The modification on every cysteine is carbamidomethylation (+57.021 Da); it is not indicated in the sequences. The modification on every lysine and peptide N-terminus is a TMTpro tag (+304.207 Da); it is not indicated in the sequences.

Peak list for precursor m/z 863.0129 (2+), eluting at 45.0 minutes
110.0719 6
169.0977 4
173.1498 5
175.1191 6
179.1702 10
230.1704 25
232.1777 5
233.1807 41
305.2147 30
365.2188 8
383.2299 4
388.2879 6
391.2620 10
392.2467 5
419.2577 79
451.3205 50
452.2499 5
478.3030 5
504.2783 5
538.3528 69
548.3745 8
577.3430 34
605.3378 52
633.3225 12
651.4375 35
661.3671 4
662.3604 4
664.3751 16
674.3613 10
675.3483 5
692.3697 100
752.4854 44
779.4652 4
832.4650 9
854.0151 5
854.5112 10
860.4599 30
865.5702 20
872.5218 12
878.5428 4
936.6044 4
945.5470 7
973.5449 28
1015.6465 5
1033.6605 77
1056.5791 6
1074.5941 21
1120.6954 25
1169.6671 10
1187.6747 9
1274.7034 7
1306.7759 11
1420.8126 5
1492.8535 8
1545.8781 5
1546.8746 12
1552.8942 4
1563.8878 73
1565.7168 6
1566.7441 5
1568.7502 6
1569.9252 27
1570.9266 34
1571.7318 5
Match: NWSPALTISK
Match confidence: secure, 99%
Modified residues: only the fixed ones; Precursor error: -0.3 ppm; Matched intensity: 69%; Measured neutral mass: 1724.011 Da; Stretches of unproven order: none
Interpreted peaks: 169.0977 int. PA; 305.2147 tag ion; 383.2299 int. PALT; 391.2620 a1; 419.2577 b1; 451.3205 y1; 538.3528 y2; 577.3430 a2; 605.3378 b2; 651.4375 y3; 664.3751 a3; 674.3613 b3-18; 675.3483 b3-17; 692.3697 b3; 752.4854 y4; 832.4650 a5; 854.0151 parent-18^2; 854.5112 parent-18^2 isotope; 860.4599 b5; 865.5702 y5; 936.6044 y6; 945.5470 a6; 973.5449 b6; 1015.6465 y7-18; 1033.6605 y7; 1056.5791 b7-18; 1074.5941 b7; 1120.6954 y8; 1169.6671 b8-18; 1187.6747 b8; 1274.7034 b9; 1306.7759 y9

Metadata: Biological source: Homo sapiens. Thermal proteome profiling of 20 childhood B cell precursor acute lymphoblastic leukemia cell lines was used to detect functional proteoform groups from peptide melting curves and to link proteoform thermal stability to drug sensitivity. Each TMTpro 16-plex set combines eight heating temperatures (41–63 °C) of two cell lines and was deeply fractionated by HiRIEF before LC-MS/MS. Sample details: material: cells; health: childhood B cell precursor acute lymphoblastic leukemia; extract: soluble protein after heat treatment; fraction: 57. The sample was digested using trypsin. Fragment spectra were generated by HCD and measured on Q Exactive HF.